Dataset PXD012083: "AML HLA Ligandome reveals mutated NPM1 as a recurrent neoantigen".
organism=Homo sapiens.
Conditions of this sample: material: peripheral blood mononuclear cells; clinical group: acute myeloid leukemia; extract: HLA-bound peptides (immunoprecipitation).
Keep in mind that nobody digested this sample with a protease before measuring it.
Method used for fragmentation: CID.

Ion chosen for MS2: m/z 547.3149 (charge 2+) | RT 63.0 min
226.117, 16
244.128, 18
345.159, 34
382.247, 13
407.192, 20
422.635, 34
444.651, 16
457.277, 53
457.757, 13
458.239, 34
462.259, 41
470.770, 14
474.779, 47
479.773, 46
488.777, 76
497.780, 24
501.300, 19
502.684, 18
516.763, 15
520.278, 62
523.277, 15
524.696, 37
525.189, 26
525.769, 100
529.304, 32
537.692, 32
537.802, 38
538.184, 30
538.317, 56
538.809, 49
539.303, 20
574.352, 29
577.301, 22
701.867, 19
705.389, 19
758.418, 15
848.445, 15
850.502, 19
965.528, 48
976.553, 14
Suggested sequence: KDYLGKATVV (high)
Mods: none
Monoisotopic mass: 1092.6179 Da
Precursor mass error: -2.4 ppm
Share of listed intensity explained: 41%
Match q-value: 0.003
Protein's organism: Homo sapiens
Observed mass: 1092.615 Da
Stretches of unproven order: A7-V9
Peak assignments:
226.117, 16 <b2-H2O+>
244.128, 18 <b2+>
345.159, 34 <none>
382.247, 13 <none>
407.192, 20 <b3+>
422.635, 34 <none>
444.651, 16 <none>
457.277, 53 <none>
457.757, 13 <none>
458.239, 34 <none>
462.259, 41 <none>
470.770, 14 <none>
474.779, 47 <none>
479.773, 46 <b9-H2O++>
488.777, 76 <b9++>
497.780, 24 <none>
501.300, 19 <none>
502.684, 18 <none>
516.763, 15 <none>
520.278, 62 <b4+>
523.277, 15 <none>
524.696, 37 <none>
525.189, 26 <none>
525.769, 100 <none>
529.304, 32 <none>
537.692, 32 <none>
537.802, 38 <none>
538.184, 30 <none>
538.317, 56 <p-H2O++>
538.809, 49 <p-NH3++>
539.303, 20 <none>
574.352, 29 <y6+>
577.301, 22 <b5+>
701.867, 19 <none>
705.389, 19 <b6+>
758.418, 15 <b7-H2O+>
848.445, 15 <none>
850.502, 19 <y8+>
965.528, 48 <y9+>
976.553, 14 <b9+>